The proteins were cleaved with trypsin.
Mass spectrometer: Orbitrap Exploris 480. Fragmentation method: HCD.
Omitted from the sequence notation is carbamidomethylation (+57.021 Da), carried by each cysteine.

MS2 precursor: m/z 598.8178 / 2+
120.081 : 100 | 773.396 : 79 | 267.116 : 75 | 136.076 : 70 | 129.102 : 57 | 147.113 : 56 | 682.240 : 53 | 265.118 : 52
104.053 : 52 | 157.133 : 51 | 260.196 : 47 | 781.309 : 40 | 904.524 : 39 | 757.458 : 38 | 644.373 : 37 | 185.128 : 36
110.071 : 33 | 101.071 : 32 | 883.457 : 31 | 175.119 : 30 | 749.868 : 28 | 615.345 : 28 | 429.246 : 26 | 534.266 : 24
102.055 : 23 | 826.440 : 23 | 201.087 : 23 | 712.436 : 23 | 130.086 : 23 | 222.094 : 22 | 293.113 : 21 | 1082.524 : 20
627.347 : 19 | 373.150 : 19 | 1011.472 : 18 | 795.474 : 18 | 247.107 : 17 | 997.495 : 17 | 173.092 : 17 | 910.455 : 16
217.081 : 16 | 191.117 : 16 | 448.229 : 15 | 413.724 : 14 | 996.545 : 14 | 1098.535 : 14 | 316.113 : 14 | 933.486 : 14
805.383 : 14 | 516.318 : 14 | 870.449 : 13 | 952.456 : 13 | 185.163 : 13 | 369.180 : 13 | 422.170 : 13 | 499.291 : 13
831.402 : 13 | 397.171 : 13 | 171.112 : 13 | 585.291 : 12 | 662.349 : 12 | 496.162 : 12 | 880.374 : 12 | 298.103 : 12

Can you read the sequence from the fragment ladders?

Neutral precursor mass: 1195.621 Da, from m/z 598.8178 at charge 2+.

Series: y; read from: C-terminus; start: water plus a proton (19.018):
y1 147.113: +128.095 = K
y2 260.196: +113.083 = L/I
y4 516.318: +256.122 = perhaps Q + Q
y5 644.373: +128.055 = Q
y6 757.458: +113.085 = L/I
y7 904.524: +147.066 = F
How far from the last y ion to MH+? 292.10 = a gap that may be E + Y (this step gives no order)

Together the steps give {292.10}FLQ{256.122}LK, with each open stretch written as its mass. Any L could be I.

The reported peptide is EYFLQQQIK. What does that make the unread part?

EY accounts for the 292.10 gap (calc. 292.106).
QQ accounts for the 256.122 gap (calc. 256.117).
Its calculated mass is 1195.624 Da, and the precursor gives 1195.621.

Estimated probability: 0.99
Labelled peaks: 147.11 y1; 260.20 y2; 516.32 y4; 644.37 y5; 757.46 y6; 904.52 y7; 293.11 b2; 129.10 y1-H2O; 130.09 y1-NH3; 499.29 y4-NH3; 627.35 y5-NH3; 422.17 b3-H2O; 102.06 a1; 265.12 a2; 101.07 Imm-Q; 120.08 Imm-F; 136.08 Imm-Y